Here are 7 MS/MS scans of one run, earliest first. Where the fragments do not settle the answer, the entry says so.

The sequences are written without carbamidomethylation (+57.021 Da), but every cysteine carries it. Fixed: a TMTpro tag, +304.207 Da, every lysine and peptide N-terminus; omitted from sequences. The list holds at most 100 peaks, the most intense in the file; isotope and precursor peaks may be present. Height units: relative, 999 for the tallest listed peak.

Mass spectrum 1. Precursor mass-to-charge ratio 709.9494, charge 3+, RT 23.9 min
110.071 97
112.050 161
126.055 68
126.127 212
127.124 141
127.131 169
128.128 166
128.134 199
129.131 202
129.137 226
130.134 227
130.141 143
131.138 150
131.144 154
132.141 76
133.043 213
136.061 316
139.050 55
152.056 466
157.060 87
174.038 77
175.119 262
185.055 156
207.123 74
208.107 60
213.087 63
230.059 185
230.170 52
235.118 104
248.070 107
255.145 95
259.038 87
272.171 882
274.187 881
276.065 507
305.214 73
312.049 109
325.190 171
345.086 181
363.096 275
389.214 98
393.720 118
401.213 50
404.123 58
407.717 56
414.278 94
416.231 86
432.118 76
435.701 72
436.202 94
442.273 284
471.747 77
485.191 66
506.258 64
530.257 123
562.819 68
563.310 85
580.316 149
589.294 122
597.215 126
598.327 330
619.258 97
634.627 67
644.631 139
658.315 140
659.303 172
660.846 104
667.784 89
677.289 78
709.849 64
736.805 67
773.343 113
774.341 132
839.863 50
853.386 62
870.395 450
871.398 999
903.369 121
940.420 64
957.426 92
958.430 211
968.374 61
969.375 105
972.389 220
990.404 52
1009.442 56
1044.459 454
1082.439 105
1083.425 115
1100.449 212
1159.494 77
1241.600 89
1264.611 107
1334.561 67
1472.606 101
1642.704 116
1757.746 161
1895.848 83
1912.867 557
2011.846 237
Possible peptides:
1. HSS(ph)PHQS(ph)EDEEEPR [98%]
Modifications: phosphorylation on S3 and phosphorylation on S7; Chemical formula: C74[13C]7H125N23[15N]2O38P2; Precursor neutral mass: 2126.826 Da
Explained peaks: 175.12 (y1), 272.17 (y2), 401.21 (y3), 530.26 (y4), 659.30 (y5), 903.37 (y7), 442.27 (b1), 255.15 (y2-NH3), 972.39 (y8-H3PO4), 1100.45 (y9-H3PO4), 619.26 (y10-H3PO4++), 1334.56 (y11-H3PO4), 667.78 (y11-H3PO4++), 598.33 (b3-H3PO4), 414.28 (a1), 677.29 (prec-H3PO4+++), 485.19 (int(EEEP)), 110.07 (imm H), 305.21 (cleaved tag), 126.13 (reporter ion), 127.12 (reporter ion), 127.13 (reporter ion), 128.13 (reporter ion), 128.13 (reporter ion), 129.13 (reporter ion), 129.14 (reporter ion), 130.13 (reporter ion), 130.14 (reporter ion), 131.14 (reporter ion), 131.14 (reporter ion), 132.14 (reporter ion)

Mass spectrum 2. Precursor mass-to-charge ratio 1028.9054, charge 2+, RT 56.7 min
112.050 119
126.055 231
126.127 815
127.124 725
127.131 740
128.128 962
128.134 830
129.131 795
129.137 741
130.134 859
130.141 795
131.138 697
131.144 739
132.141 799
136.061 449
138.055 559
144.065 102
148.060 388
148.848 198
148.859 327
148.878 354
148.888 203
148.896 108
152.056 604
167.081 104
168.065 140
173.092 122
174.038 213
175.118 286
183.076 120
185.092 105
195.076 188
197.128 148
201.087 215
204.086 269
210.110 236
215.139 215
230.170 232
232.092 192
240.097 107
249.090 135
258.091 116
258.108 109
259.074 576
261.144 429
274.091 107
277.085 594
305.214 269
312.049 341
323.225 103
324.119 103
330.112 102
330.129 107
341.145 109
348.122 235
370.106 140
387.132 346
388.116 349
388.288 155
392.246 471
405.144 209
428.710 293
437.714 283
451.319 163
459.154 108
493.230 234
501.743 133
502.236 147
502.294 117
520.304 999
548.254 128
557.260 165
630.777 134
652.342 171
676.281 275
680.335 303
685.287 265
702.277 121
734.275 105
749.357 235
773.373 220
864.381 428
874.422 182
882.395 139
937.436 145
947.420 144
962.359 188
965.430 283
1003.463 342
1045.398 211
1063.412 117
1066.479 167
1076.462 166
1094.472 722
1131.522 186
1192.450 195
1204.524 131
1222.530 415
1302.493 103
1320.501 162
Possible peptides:
1. SQCS(ph)DTEQM(ox)EAELE [98%]
Modifications: phosphorylation on S4 and oxidation on M9; Chemical formula: C71[13C]7H127N18[15N]2O38PS2; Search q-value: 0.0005; Precursor neutral mass: 2055.796 Da
Explained peaks: 148.06 (y1), 261.14 (y2), 392.25 (b1), 520.30 (b2), 680.34 (b3), 962.36 (b5), 1063.41 (b6), 1192.45 (b7), 1320.50 (b8), 502.29 (b2-H2O), 749.36 (b4-H3PO4), 864.38 (b5-H3PO4), 965.43 (b6-H3PO4), 1045.40 (b6-H2O), 1094.47 (b7-H3PO4), 1222.53 (b8-H3PO4), 1302.49 (b8-H2O), 652.34 (a3), 330.11 (int(M(ox)EA-H2O)), 330.13 (int(EAE)), 348.12 (int(M(ox)EA)), 387.13 (int(EQM(ox)-H2O)), 405.14 (int(EQM(ox))), 305.21 (cleaved tag), 126.13 (reporter ion), 127.12 (reporter ion), 127.13 (reporter ion), 128.13 (reporter ion), 128.13 (reporter ion), 129.13 (reporter ion), 129.14 (reporter ion), 130.13 (reporter ion), 130.14 (reporter ion), 131.14 (reporter ion), 131.14 (reporter ion), 132.14 (reporter ion)

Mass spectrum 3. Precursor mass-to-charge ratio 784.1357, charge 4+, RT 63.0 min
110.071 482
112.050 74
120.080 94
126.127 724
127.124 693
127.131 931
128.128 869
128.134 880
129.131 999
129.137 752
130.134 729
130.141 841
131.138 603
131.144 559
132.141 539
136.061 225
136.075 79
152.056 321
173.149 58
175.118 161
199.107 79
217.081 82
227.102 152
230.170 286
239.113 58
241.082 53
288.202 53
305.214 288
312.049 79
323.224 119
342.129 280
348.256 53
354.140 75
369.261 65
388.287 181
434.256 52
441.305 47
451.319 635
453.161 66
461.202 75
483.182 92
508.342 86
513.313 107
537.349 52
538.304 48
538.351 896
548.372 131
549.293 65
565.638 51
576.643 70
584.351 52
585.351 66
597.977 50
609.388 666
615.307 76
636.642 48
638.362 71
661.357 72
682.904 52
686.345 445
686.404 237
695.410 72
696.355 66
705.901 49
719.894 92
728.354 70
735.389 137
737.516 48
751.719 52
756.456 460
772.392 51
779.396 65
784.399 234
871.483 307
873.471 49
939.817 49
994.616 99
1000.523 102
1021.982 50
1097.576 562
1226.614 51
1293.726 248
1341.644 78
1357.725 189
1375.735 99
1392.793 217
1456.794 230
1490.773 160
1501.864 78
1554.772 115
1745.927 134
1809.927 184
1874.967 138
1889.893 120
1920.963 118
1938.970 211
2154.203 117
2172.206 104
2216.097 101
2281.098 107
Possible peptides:
1. KTSS(ph)M(ox)SEVHTDEPEDFASK [35%]
2. KTS(ph)SM(ox)SEVHTDEPEDFASK [30%]
3. KTSSM(ox)S(ph)EVHTDEPEDFASK [25%]
4. KT(ph)SSM(ox)SEVHTDEPEDFASK [5%]
Precursor neutral mass: 3132.514 Da
Explained peaks for the leading candidate: 451.32 (y1), 538.35 (y2), 609.39 (y3), 756.46 (y4), 871.48 (y5), 1000.52 (y6), 1097.58 (y7), 549.29 (y7++), 1226.61 (y8), 1341.64 (y9), 737.52 (b1), 369.26 (b1++), 728.35 (b7++), 1554.77 (b8), 636.64 (b11+++), 994.62 (b4-H3PO4), 1357.73 (b7-H3PO4), 1456.79 (b8-H3PO4), 1490.77 (b8-CH4SO), 1809.93 (b11-H3PO4), 1889.89 (b11-H2O), 1938.97 (b12-H3PO4), 199.11 (int(EP-CO)), 217.08 (int(SE)), 227.10 (int(EP)), 239.11 (int(HT)), 342.13 (int(DEP)), 354.14 (int(HTD)), 483.18 (int(HTDE)), 110.07 (imm H), 120.08 (imm F), 305.21 (cleaved tag), 126.13 (reporter ion), 127.12 (reporter ion), 127.13 (reporter ion), 128.13 (reporter ion), 128.13 (reporter ion), 129.13 (reporter ion), 129.14 (reporter ion), 130.13 (reporter ion), 130.14 (reporter ion), 131.14 (reporter ion), 131.14 (reporter ion), 132.14 (reporter ion)

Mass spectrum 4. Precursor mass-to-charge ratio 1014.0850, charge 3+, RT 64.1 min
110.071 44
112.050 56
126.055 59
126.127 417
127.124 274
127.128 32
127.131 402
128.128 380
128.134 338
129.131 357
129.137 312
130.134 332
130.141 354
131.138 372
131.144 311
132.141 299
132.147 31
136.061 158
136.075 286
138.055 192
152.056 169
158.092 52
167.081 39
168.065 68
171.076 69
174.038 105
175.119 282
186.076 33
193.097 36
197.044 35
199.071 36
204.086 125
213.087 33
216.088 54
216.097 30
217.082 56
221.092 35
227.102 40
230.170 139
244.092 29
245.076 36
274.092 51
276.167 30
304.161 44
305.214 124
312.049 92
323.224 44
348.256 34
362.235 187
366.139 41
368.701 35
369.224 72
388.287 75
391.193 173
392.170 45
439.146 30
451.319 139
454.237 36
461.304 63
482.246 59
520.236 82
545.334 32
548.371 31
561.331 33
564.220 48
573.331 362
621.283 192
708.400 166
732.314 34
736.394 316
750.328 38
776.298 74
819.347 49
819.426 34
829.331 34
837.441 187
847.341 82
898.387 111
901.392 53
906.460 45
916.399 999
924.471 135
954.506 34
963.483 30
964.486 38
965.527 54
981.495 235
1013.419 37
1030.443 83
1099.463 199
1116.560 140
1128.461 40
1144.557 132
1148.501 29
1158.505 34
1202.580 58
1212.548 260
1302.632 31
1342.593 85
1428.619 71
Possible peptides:
1. GPNYTSGYGTNSELS(ph)NPS(ph)ETESER [85%]
2. GPNYTSGYGTNS(ph)ELSNPS(ph)ETESER [10%]
Modifications: phosphorylation on S15 and phosphorylation on S18; Chemical formula: C113[13C]7H185N31[15N]2O55P2; Precursor neutral mass: 3039.233 Da
Explained peaks for the leading candidate: 175.12 (y1), 304.16 (y2), 391.19 (y3), 520.24 (y4), 621.28 (y5), 750.33 (y6), 362.24 (b1), 573.33 (b3), 736.39 (b4), 837.44 (b5), 924.47 (b6), 981.50 (b7), 1144.56 (b8), 1302.63 (b10), 158.09 (y1-NH3), 732.31 (y6-H2O), 819.35 (y7-H3PO4), 916.40 (y8-H3PO4), 1030.44 (y9-H3PO4), 819.43 (b5-H2O), 906.46 (b6-H2O), 963.48 (b7-H2O), 545.33 (a3), 708.40 (a4), 1116.56 (a8), 193.10 (int(GY-CO)), 199.07 (int(SE-H2O)), 216.10 (int(TN)), 217.08 (int(SE)), 221.09 (int(GY)), 136.08 (imm Y), 305.21 (cleaved tag), 126.13 (reporter ion), 127.12 (reporter ion), 127.13 (reporter ion), 127.13 (reporter ion), 128.13 (reporter ion), 128.13 (reporter ion), 129.13 (reporter ion), 129.14 (reporter ion), 130.13 (reporter ion), 130.14 (reporter ion), 131.14 (reporter ion), 131.14 (reporter ion), 132.14 (reporter ion), 132.15 (reporter ion)

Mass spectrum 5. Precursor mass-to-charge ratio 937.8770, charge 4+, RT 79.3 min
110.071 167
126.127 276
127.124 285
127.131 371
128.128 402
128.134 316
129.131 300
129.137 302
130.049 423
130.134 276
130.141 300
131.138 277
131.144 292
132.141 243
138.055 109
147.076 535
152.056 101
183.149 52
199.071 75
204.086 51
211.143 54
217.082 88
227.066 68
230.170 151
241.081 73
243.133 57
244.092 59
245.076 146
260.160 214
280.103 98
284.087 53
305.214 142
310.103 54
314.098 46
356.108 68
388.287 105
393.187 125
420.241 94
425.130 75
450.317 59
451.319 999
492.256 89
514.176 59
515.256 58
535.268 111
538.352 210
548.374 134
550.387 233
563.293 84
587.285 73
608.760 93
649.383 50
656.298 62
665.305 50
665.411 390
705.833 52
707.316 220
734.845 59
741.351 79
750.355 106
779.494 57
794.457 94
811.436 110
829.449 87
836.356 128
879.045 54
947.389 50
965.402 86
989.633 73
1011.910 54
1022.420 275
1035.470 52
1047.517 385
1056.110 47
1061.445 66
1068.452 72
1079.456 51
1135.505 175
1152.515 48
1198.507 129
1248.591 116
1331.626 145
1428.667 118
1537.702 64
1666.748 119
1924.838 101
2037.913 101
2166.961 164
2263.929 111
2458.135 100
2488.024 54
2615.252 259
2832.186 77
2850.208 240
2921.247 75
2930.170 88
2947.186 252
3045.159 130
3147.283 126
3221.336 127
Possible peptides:
1. DDGDEEGLLT(ph)HS(ph)EEELEHSQDTDAEDGALQ [90%]
Modifications: phosphorylation on T10 and phosphorylation on S12; Chemical formula: C139[13C]7H225N37[15N]2O72P2; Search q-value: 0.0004; Precursor neutral mass: 3747.479 Da
Explained peaks: 147.08 (y1), 260.16 (y2), 420.24 (b1), 535.27 (b2), 707.32 (b4), 836.36 (b5), 965.40 (b6), 1022.42 (b7), 1135.51 (b8), 1248.59 (b9), 243.13 (y2-NH3), 947.39 (b6-H2O), 1331.63 (b10-H3PO4), 734.85 (b11-H3PO4++), 1011.91 (b15-H3PO4++), 1068.45 (b16-H3PO4++), 244.09 (int(DGA)), 110.07 (imm H), 305.21 (cleaved tag), 126.13 (reporter ion), 127.12 (reporter ion), 127.13 (reporter ion), 128.13 (reporter ion), 128.13 (reporter ion), 129.13 (reporter ion), 129.14 (reporter ion), 130.13 (reporter ion), 130.14 (reporter ion), 131.14 (reporter ion), 131.14 (reporter ion), 132.14 (reporter ion)

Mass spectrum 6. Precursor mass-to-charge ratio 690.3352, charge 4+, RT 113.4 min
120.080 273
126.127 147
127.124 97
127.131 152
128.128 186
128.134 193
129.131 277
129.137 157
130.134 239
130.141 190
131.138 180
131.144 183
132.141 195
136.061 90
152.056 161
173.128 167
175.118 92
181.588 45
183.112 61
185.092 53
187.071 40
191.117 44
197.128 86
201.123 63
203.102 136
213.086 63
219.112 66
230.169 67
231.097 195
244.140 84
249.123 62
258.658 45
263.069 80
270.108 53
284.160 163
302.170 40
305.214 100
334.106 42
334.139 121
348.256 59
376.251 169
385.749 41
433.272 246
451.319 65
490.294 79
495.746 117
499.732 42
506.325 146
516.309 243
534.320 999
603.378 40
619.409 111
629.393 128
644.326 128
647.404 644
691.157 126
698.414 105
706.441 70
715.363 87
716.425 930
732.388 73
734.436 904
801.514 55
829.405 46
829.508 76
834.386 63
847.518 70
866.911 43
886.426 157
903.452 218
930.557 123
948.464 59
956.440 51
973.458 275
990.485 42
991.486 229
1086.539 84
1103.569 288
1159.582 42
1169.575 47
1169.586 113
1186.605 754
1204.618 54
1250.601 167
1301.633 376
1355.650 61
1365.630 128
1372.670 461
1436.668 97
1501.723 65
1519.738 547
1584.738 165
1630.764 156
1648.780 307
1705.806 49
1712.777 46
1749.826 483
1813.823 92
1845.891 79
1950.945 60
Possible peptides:
1. AGTLSITEFADM(ox)LSGNAGGFRS(ph)R [98%]
Modifications: oxidation on M12 and phosphorylation on S22; Chemical formula: C108[13C]7H186N31[15N]2O41PS; Precursor neutral mass: 2757.312 Da
Explained peaks: 175.12 (y1), 376.25 (b1), 433.27 (b2), 534.32 (b3), 647.40 (b4), 734.44 (b5), 847.52 (b6), 244.14 (y2-H3PO4), 732.39 (y7-H3PO4), 903.45 (y9-H3PO4), 990.49 (y10-H3PO4), 495.75 (y10-H3PO4++), 1103.57 (y11-H3PO4), 1250.60 (y12-H3PO4), 1365.63 (y13-H3PO4), 1436.67 (y14-H3PO4), 1712.78 (y16-H3PO4), 1813.82 (y17-H3PO4), 516.31 (b3-H2O), 629.39 (b4-H2O), 716.43 (b5-H2O), 829.51 (b6-H2O), 930.56 (b7-H2O), 348.26 (a1), 506.33 (a3), 619.41 (a4), 706.44 (a5), 173.13 (int(LS-CO)), 183.11 (int(LS-H2O)), 187.07 (int(AD)), 191.12 (int(FA-CO)), 201.12 (int(LS)), 203.10 (int(TE-CO)), 213.09 (int(TE-H2O)), 219.11 (int(FA)), 231.10 (int(TE)), 263.07 (int(DM(ox))), 284.16 (int(TLS-H2O)), 302.17 (int(TLS)), 334.11 (int(ADM(ox))), 334.14 (int(FAD)), 120.08 (imm F), 305.21 (cleaved tag), 126.13 (reporter ion), 127.12 (reporter ion), 127.13 (reporter ion), 128.13 (reporter ion), 128.13 (reporter ion), 129.13 (reporter ion), 129.14 (reporter ion), 130.13 (reporter ion), 130.14 (reporter ion), 131.14 (reporter ion), 131.14 (reporter ion), 132.14 (reporter ion)

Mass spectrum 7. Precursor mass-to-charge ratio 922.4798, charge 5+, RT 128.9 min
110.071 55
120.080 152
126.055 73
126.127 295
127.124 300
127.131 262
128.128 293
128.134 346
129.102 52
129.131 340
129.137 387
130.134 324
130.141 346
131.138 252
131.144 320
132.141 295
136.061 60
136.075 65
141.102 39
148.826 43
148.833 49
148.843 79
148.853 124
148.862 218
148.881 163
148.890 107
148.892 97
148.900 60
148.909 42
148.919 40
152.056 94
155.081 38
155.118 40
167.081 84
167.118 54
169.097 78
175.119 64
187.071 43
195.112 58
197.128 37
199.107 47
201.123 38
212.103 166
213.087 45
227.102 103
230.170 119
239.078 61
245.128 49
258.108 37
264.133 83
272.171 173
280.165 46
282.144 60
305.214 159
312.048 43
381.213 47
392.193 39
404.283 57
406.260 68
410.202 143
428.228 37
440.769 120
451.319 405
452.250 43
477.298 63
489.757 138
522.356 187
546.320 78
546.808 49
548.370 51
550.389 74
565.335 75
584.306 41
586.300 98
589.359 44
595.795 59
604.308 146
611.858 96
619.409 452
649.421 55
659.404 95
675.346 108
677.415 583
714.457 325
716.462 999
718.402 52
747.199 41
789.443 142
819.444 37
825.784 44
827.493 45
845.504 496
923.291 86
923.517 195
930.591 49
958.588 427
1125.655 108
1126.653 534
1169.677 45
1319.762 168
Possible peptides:
1. TASLPAIPNPFPELTGAAPGS(ph)PPSVAPSS(ph)LPPPPSQPPAK [20%]
2. TASLPAIPNPFPELTGAAPGS(ph)PPS(ph)VAPSSLPPPPSQPPAK [20%]
3. TASLPAIPNPFPELTGAAPGS(ph)PPSVAPS(ph)SLPPPPSQPPAK [15%]
4. TASLPAIPNPFPELT(ph)GAAPGS(ph)PPSVAPSSLPPPPSQPPAK [10%]
5. none of these [35%]
Precursor neutral mass: 4607.363 Da
Explained peaks for the leading candidate: 451.32 (y1), 522.36 (y2), 619.41 (y3), 716.46 (y4), 1125.66 (y8), 611.86 (y9++), 1319.76 (y10), 406.26 (b1), 477.30 (b2), 677.42 (b4), 845.50 (b6), 958.59 (b7), 1169.68 (b9), 546.32 (b3-H2O), 659.40 (b4-H2O), 827.49 (b6-H2O), 649.42 (a4), 930.59 (a7), 141.10 (int(PA-CO)), 155.08 (int(PG)), 167.12 (int(PP-CO)), 169.10 (int(PA)), 195.11 (int(PP)), 199.11 (int(PE-CO)), 201.12 (int(SL)), 212.10 (int(PN)), 227.10 (int(PE)), 245.13 (int(PF)), 264.13 (int(PPS-H2O)), 282.14 (int(PPS)), 381.21 (int(PPSV)), 410.20 (int(PPSQ)), 452.25 (int(PPSVA)), 584.31 (int(PFPEL)), 604.31 (int(PPPPSQ)), 120.08 (imm F), 305.21 (cleaved tag), 126.13 (reporter ion), 127.12 (reporter ion), 127.13 (reporter ion), 128.13 (reporter ion), 128.13 (reporter ion), 129.13 (reporter ion), 129.14 (reporter ion), 130.13 (reporter ion), 130.14 (reporter ion), 131.14 (reporter ion), 131.14 (reporter ion), 132.14 (reporter ion)

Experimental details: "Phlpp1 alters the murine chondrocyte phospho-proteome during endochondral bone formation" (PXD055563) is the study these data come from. Sample: Mus musculus. Sample details: material: chondrocytes; extract: phosphopeptide enriched (Fe-NTA); fraction: 07. Digest: trypsin. Acquired on Orbitrap Fusion Lumos.